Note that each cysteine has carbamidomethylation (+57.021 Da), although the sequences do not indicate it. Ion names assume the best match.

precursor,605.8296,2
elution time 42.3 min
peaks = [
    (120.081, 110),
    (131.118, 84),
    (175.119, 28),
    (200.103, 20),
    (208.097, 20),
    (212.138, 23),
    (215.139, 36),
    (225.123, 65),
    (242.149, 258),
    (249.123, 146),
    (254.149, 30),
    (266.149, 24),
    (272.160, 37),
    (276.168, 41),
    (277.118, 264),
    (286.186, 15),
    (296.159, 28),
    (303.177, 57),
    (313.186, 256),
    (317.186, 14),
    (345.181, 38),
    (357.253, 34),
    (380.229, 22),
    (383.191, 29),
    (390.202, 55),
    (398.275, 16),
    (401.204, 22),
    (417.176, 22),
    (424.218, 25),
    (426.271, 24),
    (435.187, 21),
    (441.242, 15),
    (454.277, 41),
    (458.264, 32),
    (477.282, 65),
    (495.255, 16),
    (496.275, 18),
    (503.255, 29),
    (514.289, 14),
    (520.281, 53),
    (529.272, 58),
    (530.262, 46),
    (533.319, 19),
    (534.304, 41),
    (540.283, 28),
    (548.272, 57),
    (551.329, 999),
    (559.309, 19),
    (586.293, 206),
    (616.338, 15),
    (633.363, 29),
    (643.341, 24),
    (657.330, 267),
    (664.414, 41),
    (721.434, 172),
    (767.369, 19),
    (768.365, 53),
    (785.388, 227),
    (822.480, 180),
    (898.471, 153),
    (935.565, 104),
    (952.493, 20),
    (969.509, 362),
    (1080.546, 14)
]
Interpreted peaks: 175.119: y1 +R, 303.177: y3 +GA, 529.272: y5 +PE, 586.293: y6 +G, 657.330: y7 +A, 785.388: y8 +Q, 898.471: y9 +L, 969.509: y10 +A, 242.149: b2 +LQ, 313.186: b3 +A, 426.271: b4 +L, 768.365: y8-NH3, 1080.546: y11-NH3, 540.283: y11-H2O++, 225.123: b2-NH3, 296.159: b3-NH3, 398.275: a4, 200.103: QA internal, 441.242: QALQ internal
Plausible peptides:
  LQALQAGPEGAR [confident]
Calculated monoisotopic mass: 1209.6466 Da; Error: -1.6 ppm; Cleavages seen: 8 of 11; Neutral mass: 1209.645 Da

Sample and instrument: The analysed material came from Homo sapiens. Which fragmentation method? HCD.